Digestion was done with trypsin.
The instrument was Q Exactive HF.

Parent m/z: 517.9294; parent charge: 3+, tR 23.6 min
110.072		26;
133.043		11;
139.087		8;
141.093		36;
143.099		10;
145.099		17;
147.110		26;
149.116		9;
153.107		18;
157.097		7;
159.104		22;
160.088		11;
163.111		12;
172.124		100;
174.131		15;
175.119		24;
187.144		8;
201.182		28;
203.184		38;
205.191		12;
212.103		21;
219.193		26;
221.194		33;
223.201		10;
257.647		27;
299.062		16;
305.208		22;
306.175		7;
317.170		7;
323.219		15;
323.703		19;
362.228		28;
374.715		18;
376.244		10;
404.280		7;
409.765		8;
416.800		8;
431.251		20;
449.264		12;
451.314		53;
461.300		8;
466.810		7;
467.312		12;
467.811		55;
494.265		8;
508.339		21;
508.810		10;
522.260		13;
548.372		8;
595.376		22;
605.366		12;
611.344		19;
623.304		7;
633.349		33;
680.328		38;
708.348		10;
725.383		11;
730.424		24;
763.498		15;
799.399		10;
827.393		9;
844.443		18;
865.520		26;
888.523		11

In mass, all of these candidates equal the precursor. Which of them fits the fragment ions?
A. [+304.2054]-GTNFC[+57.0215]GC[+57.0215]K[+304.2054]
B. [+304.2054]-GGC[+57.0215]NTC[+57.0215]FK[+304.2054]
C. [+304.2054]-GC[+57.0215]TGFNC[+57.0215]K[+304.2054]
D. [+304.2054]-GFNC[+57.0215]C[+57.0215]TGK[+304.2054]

Pick C, [+304.2054]-GC[+57.0215]TGFNC[+57.0215]K[+304.2054]. Counting the matched b and y ions gives 4 for A, 2 for B, 9 for C and 4 for D.

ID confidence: 0.99
Fragment matches:
y1+: 451.314
b4+: 680.328
b1+: 362.228
tag ion: 305.208
y2+: 611.344
b2+: 522.260
y3+: 725.383
imm. C(cam): 133.043
a5+: 799.399
b5+: 827.393
a2+: 494.265
b3+: 623.304
y2++: 306.175